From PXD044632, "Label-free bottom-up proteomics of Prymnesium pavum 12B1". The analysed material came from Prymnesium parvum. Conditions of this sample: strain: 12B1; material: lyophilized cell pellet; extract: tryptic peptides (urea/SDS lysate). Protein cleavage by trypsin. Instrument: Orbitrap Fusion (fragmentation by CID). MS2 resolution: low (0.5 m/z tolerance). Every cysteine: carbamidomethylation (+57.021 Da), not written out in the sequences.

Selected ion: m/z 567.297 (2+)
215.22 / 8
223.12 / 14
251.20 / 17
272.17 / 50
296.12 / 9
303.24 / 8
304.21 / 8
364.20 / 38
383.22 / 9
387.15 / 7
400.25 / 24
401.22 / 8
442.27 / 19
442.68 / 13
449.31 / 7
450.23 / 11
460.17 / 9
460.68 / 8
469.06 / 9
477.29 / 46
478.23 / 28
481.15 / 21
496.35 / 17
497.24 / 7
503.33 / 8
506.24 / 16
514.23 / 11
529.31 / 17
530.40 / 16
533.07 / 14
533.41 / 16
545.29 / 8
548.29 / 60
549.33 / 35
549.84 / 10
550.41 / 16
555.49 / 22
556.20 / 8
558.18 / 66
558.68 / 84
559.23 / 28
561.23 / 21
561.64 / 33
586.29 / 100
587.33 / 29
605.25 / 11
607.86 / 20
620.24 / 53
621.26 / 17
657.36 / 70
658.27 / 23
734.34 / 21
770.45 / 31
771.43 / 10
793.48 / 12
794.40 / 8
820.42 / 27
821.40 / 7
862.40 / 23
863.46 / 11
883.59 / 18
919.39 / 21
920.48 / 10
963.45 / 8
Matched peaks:
- 586.29: y_5
- 558.68: parent-H2O(2+)
- 657.36: y_6
- 548.29: b_5
- 272.17: y_2
- 477.29: b_4
- 364.20: b_3
- 770.45: y_7
- 400.25: y_3
- 862.40: b_8
- 658.27: y_6 iso1
- 734.34: b_7
- 442.27: y_8(2+)
- 883.59: y_8
- 251.20: b_2
- 529.31: y_4
- 223.12: a_2
- 863.46: b_8 iso1
- 605.25: b_6
- 771.43: y_7 iso1
- 383.22: y_3-NH3
- 401.22: y_3 iso1
- 449.31: a_4
Hits:
* SYLLAGEQPR - almost certain
Modified residues: none
Matched intensity: 50%
Bond coverage: 7 of 9
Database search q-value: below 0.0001
Protein match: Uncharacterized protein (AB1Y20_014157, A0AB34IFD0)
Position in protein: 199-208
Protein's organism: Prymnesium parvum
Neutral mass: 1132.579 Da
Order not shown by the fragments: S1-Y2, P9-R10